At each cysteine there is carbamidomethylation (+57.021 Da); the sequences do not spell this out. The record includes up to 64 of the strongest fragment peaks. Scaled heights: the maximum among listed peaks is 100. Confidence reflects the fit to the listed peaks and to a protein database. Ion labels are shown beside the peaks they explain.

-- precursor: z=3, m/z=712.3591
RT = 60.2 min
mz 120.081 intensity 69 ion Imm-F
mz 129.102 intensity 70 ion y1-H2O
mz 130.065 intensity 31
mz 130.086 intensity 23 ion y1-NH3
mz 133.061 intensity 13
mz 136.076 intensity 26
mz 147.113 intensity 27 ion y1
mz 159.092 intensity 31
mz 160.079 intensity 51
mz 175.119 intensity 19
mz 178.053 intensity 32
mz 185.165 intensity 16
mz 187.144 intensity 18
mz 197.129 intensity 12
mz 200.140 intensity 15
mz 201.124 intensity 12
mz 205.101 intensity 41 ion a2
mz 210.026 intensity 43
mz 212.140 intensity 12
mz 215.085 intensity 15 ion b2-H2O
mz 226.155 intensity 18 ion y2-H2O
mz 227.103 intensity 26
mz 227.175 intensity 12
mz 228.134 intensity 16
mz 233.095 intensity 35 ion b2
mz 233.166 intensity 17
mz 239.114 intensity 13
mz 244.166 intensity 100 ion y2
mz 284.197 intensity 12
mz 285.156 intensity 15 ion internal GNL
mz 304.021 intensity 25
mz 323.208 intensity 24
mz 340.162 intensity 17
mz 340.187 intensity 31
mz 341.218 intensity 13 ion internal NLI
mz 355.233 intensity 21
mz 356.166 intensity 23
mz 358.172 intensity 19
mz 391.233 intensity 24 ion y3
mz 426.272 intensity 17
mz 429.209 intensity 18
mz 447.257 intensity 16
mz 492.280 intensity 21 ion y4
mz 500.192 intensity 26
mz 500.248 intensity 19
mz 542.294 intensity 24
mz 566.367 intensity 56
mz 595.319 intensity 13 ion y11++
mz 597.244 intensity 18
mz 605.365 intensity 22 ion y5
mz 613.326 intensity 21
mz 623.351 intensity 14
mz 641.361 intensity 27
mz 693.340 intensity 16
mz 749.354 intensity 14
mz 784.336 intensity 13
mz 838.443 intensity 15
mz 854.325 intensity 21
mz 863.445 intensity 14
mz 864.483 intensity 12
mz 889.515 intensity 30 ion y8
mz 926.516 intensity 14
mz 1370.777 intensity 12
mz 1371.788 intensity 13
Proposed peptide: MTLDLKDENDAGNLITFPK
Match probability: 0.90
Could also be: n/a
Formula: C93H151N23O32S
Calculated mass: 2134.0616 Da
Precursor mass error: -2.9 ppm
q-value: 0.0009
Source protein: Serine/threonine-protein kinase 31 (STK31, Q9BXU1)
Position in protein: 263-281
Taxon: Homo sapiens
Measured neutral mass: 2134.055 Da

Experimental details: The sample was prepared from Homo sapiens. Conditions of this sample: material: oocyte (single cell); time: metaphase II; treatment: in vivo maturation. Cleavage enzyme: trypsin. The mass spectrometer used was Q Exactive HF, with HCD as the fragmentation method.